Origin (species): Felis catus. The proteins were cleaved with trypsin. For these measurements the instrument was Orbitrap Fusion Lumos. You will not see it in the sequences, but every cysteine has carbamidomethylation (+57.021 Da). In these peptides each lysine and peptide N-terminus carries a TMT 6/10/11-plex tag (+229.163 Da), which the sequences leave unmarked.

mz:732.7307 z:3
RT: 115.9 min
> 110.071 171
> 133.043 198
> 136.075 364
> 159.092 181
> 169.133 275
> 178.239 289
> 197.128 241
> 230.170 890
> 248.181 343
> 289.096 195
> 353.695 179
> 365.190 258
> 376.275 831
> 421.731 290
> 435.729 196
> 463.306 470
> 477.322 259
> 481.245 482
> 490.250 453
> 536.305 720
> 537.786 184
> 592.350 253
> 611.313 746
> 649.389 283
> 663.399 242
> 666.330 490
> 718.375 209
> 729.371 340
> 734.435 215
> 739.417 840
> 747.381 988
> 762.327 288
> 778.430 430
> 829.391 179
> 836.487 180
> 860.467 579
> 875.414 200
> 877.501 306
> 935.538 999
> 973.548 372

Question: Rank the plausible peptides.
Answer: SATGNSILCQPVFESK
Assignment confidence: 99%

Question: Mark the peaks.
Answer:
133.043	imm C(cam)
230.170	cleaved tag
376.275	y1
463.306	y2
592.350	y3
729.371	b6-H2O
739.417	y4
747.381	b6
860.467	b7
935.538	y6
973.548	b8